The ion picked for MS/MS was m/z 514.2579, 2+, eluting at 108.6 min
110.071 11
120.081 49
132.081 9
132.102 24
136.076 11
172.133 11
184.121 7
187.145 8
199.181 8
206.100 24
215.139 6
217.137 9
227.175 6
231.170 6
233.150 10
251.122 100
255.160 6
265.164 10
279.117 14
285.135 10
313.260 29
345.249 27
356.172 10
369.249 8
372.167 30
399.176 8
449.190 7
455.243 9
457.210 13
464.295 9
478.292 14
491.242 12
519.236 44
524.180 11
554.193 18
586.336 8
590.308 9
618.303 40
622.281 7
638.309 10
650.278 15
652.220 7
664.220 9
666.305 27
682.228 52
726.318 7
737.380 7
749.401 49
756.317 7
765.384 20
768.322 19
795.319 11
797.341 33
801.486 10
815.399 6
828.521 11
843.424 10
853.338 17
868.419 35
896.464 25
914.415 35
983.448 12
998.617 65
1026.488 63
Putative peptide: MFYAHFVL
Chance of being right: 0.99
Theoretical neutral mass: 1026.4997 Da
Intensity explained: 37%
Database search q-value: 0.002
Protein's organism: Homo sapiens
Measured neutral mass: 1026.501 Da
Residues the ladder does not order: A4-H5
Marked peaks: y1 = 132.10; y2 = 231.17; y5 = 586.34; y6 = 749.40; y7 = 896.46; b2 = 279.12; b5 = 650.28; b6 = 797.34; b6^2 = 399.18; a2 = 251.12; a5 = 622.28; internal-AHF = 356.17; internal-YAH = 372.17; internal-AHFV = 455.24; internal-FYAH = 519.24; Imm-H = 110.07; Imm-F = 120.08; Imm-Y = 136.08

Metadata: Sampled organism(s): Homo sapiens. Experimental condition: material: primary tumor tissue (colon); clinical group: colorectal adenocarcinoma; extract: HLA class I peptides (W6/32 immunoprecipitation). Note that the peptides were measured with no protease digestion. The mass spectrometer used for acquisition was Orbitrap Ascend.